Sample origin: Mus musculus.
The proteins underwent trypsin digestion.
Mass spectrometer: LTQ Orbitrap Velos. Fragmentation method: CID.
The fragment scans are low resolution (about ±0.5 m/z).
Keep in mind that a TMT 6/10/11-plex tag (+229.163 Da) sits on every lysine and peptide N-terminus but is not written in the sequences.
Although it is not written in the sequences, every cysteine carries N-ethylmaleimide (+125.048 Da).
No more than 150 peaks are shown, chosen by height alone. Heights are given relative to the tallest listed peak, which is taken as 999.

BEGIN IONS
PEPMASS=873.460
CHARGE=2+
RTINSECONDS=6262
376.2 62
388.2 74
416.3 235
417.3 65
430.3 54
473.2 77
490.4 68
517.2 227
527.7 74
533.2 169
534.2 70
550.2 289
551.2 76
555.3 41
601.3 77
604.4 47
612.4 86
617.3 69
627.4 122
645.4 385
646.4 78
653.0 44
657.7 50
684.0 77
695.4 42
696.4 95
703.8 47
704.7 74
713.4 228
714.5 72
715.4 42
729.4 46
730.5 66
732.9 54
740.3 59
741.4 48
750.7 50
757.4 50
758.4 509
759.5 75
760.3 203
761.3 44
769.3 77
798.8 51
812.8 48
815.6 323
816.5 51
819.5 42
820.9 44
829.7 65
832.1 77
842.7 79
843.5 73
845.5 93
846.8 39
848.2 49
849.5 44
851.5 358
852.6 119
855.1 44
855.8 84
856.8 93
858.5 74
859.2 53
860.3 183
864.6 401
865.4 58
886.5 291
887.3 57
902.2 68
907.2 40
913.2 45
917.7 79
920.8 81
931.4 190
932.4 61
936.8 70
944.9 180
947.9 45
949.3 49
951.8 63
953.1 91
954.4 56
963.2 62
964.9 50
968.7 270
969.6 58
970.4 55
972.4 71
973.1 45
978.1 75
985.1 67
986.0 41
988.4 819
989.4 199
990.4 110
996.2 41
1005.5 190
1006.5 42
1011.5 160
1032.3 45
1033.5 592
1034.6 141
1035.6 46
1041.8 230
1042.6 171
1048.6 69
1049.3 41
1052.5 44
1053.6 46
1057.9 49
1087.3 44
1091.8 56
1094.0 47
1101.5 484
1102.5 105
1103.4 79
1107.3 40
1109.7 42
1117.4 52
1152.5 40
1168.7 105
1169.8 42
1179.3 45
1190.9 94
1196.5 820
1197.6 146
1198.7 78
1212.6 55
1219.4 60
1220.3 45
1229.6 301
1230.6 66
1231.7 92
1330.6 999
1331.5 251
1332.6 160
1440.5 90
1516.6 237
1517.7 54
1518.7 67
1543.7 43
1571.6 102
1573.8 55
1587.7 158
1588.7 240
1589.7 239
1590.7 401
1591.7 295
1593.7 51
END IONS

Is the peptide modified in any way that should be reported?
None.

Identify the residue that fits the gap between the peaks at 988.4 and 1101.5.
The gap equals 113.1 and corresponds to leucine or isoleucine (L/I), which has a residue mass of 113.1.

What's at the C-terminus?
Arginine (R).

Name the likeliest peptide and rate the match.
* WTQLGAFYPFMR - 0.99

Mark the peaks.
550.2 -> y4 | 713.4 -> y5 | 860.3 -> y6 | 931.4 -> y7 | 988.4 -> y8 | 1101.5 -> y9 | 1229.6 -> y10 | 1330.6 -> y11 | 416.3 -> b1 | 517.2 -> b2 | 645.4 -> b3 | 758.4 -> b4 | 815.6 -> b5 | 886.5 -> b6 | 1033.5 -> b7 | 1196.5 -> b8 | 1571.6 -> b11 | 533.2 -> y4-17 | 1212.6 -> y10-17 | 627.4 -> b3-18 | 740.3 -> b4-18 | 388.2 -> a1 | 617.3 -> a3 | 730.5 -> a4 | 864.6 -> precursor-18^2+ | 417.3 -> b1 M+1 | 534.2 -> y4-17 M+1 | 551.2 -> y4 M+1 | 646.4 -> b3 M+1 | 714.5 -> y5 M+1 | 759.5 -> b4 M+1 | 816.5 -> b5 M+1 | 887.3 -> b6 M+1 | 932.4 -> y7 M+1 | 989.4 -> y8 M+1 | 1034.6 -> b7 M+1 | 1102.5 -> y9 M+1 | 1197.6 -> b8 M+1 | 1230.6 -> y10 M+1 | 1331.5 -> y11 M+1

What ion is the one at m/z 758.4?
The ion observed at m/z 758.4 is b4. It represents the first 4 residues (WTQL), charge 1+.

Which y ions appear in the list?
y4, y5, y6, y7, y8, y9, y10 and y11.

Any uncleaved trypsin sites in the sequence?
Count: 0.

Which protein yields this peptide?
Lysosomal alpha-glucosidase (Gaa, P70699), residues 661 to 672.